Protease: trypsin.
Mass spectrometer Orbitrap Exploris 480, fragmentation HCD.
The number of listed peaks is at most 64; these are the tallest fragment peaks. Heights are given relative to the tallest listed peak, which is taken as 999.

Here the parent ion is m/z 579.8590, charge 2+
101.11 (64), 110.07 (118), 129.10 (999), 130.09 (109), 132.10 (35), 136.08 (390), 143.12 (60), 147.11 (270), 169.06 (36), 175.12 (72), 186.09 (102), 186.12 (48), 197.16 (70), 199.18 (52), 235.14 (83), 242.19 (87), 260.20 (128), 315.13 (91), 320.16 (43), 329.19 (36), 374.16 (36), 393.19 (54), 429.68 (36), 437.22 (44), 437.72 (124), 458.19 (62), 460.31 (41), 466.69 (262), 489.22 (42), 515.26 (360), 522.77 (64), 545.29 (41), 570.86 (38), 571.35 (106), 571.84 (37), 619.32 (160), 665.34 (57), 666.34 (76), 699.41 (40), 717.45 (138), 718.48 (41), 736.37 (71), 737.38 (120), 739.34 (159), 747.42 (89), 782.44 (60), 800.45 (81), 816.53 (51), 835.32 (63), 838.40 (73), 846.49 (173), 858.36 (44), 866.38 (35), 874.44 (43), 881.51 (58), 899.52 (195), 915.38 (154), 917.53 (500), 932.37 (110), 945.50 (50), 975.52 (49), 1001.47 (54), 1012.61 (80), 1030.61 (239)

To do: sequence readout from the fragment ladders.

The precursor sits at m/z 579.8590 with charge 2+, so the neutral mass is 1157.703 Da.

y ladder (C-terminus first), start = water + proton (19.018):
y1 147.11: +128.09 = K
y2 260.20: +113.09 = L/I
y4 460.31: +200.11 = a mass that would fit L/I + S, or T + V
y ion 717.45: +257.14 = a mass that would fit E + K, or R + T
y ion 846.49: +129.04 = E
y ion 917.53: +71.04 = A
y ion 1030.61: +113.08 = L/I
The whole peptide (MH+) lies 128.10 above the last y ion, matching K

b series from the N-terminal end, starting value H+ (1.007):
b2 242.19: +241.18 = a mass that would fit K + L/I
b ion 699.41: +457.22 = unidentified residues
b ion 800.45: +101.04 = T
b ion 899.52: +99.07 = V
b ion 1012.61: +113.09 = L/I
MH+ - H2O - last b ion: 128.09 = K

Partial sequence: KLAE[257.14 Da]TVLK. Mass does not tell L from I, so L stands for either.

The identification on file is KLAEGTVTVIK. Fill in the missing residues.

Gap 257.14 -> GTV (257.138)
Its calculated mass is 1157.702 Da, and the precursor gives 1157.703.

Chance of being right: 99%
Fragment ions: 147.11 -> y(1); 260.20 -> y(2); 460.31 -> y(4); 717.45 -> y(7); 846.49 -> y(8); 917.53 -> y(9); 1030.61 -> y(10); 242.19 -> b(2); 699.41 -> b(7); 800.45 -> b(8); 899.52 -> b(9); 1012.61 -> b(10); 129.10 -> y(1)-18; 130.09 -> y(1)-17; 782.44 -> b(8)-18; 881.51 -> b(9)-18; 101.11 -> a(1); 570.86 -> precursor-18^2